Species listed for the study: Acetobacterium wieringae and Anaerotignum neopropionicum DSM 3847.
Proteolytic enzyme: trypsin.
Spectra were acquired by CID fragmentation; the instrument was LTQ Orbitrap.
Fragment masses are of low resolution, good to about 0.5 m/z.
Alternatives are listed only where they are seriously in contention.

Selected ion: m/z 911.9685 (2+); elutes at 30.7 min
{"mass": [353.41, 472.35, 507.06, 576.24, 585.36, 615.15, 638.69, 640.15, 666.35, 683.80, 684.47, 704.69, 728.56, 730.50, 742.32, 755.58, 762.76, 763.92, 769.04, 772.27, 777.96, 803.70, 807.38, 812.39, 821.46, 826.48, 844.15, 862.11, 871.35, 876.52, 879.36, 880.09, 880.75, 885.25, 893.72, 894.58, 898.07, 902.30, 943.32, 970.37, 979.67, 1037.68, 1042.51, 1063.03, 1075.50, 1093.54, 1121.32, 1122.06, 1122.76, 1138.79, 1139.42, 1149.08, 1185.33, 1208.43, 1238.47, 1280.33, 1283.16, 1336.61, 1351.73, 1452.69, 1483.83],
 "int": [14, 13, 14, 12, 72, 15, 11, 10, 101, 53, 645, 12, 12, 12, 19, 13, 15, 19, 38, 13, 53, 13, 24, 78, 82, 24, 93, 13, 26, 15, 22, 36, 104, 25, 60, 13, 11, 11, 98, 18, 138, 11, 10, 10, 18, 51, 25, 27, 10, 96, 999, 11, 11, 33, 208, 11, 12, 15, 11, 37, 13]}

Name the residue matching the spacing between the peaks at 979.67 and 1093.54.
Difference 113.87, in line with asparagine (N) (residue mass 114.04).

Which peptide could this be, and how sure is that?
KLETIVPVVNDQM[+15.9949]ASY (confidence 99%)

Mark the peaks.
1139.42 (y10+) | 684.47 (b6+) | 1238.47 (y11+) | 979.67 (b9+) | 880.75 (b8+) | 666.35 (b6-H2O+) | 943.32 (y8+) | 844.15 (y7+) | 821.46 (b15++) | 585.36 (b5+) | 777.96 (b14++) | 1093.54 (b10+) | 1452.69 (y13+) | 1208.43 (b11+) | 1121.32 (y10-H2O+)

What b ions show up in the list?
b5, b6, b8, b9, b10, b11, b14 and b15.

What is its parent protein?
Adenylosuccinate synthetase (purA, A0A5D0WUW0, Acetobacterium wieringae), residues 156 to 171.

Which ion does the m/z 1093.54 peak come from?
m/z: 1093.54 | Ion: b10+ | Description: the first 10 residues (KLETIVPVVN), charge 1+

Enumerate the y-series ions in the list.
y7, y8, y10, y11 and y13.